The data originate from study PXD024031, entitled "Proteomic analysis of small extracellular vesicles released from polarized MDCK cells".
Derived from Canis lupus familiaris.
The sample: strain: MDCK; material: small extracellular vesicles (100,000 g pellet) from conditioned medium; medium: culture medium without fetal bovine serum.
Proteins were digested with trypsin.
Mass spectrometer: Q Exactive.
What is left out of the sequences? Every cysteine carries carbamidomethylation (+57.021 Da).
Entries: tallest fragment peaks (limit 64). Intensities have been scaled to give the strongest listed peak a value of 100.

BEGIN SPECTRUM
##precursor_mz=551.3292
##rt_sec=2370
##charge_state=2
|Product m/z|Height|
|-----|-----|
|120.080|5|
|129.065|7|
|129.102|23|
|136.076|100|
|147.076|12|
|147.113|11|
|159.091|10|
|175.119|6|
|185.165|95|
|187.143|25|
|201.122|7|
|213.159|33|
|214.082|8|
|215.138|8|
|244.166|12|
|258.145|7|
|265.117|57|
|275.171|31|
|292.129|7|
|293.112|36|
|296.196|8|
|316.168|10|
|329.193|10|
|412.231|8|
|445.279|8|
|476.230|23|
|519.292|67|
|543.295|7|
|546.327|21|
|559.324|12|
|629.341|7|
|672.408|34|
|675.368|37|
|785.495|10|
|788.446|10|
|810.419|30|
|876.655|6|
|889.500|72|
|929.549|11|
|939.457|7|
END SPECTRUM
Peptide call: LVTLETGIQK
Reliability: 0.99
Modified residues: none; Elemental formula: C49H88N12O16; Monoisotopic mass: 1100.6441 Da; Share of listed intensity explained: 40%; Backbone bonds with an ion: 7 of 9; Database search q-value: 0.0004; Observed mass: 1100.644 Da; Residues whose order the peaks leave open: L1-V2, G7-I8
Ions assigned:
y_1+: 147.113
y_2+: 275.171
y_4+: 445.279
y_5+: 546.327
y_6+: 675.368
y_7+: 788.446
y_8+: 889.500
b_2+: 213.159
y_1-H2O+: 129.102
y_2-NH3+: 258.145
b_3-H2O+: 296.196
a_2+: 185.165